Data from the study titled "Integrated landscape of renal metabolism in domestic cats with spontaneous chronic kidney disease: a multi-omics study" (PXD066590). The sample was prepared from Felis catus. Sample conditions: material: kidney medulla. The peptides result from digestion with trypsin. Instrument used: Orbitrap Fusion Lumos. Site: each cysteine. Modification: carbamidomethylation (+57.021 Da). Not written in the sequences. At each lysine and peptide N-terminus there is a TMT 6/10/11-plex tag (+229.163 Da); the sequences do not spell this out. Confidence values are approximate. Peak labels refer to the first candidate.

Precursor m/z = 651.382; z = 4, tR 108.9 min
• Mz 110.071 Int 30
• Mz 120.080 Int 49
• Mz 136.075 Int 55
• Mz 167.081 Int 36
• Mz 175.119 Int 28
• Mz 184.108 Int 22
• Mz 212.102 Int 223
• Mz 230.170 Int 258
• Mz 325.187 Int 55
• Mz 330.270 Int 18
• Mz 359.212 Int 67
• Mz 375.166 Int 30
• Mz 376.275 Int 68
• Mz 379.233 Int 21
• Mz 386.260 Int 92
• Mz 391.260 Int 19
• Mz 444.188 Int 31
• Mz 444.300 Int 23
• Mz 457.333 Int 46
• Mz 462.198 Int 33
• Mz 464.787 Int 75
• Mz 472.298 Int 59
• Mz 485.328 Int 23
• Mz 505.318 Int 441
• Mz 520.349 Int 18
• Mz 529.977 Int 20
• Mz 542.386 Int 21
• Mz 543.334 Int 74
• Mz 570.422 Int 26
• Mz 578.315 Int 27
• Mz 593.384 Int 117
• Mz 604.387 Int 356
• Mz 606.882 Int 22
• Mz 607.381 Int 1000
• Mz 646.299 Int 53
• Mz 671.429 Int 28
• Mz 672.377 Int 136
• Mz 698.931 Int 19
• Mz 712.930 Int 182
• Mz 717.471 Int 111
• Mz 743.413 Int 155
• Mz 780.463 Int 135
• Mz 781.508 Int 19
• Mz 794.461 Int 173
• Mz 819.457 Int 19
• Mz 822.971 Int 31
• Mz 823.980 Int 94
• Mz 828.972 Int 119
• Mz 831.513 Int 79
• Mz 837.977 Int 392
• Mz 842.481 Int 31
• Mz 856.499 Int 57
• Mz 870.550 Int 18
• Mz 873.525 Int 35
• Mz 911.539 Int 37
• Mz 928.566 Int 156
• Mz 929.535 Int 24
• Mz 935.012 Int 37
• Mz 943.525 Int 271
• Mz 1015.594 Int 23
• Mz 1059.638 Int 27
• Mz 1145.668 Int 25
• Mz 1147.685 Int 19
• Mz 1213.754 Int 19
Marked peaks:
Imm-Y 136.075
int PN-CO 184.108
int PN 212.102
whole tag 230.170
int PNI 325.187
b1 359.212
int PNY 375.166
a2 444.300
int VK 457.333
int PNYS 462.198
y6(2+) 464.787
b2 472.298
y2 505.318
int AIK 542.386
b3 543.334
int IVK 570.422
y3 604.387
b7(2+) 607.381
int EAIK 671.429
b4 672.377
b9(2+) 712.930
y4 717.471
b5 743.413
int PNIVK 781.508
b10(2+) 794.461
b11-H2O(2+) 828.972
y5 831.513
b11(2+) 837.977
b6 856.499
y6-NH3 911.539
y6 928.566
b13-NH3(2+) 935.012
b13(2+) 943.525
y7 1015.594
b7 1213.754
Putative peptide: ELAEAIKPNYSPNIVKE (prob. 99%)
PTMs: only the fixed ones
Calculated monoisotopic mass: 2601.4986 Da
Cleavages seen: 14 of 16
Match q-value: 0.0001
Protein match: CN hydrolase domain-containing protein (UPB1, A0ABI8A9B9)
Location: 368-384
Protein's organism: Felis catus
Precursor neutral mass: 2601.499 Da
Residues the ladder does not order: P8-N9, K16-E17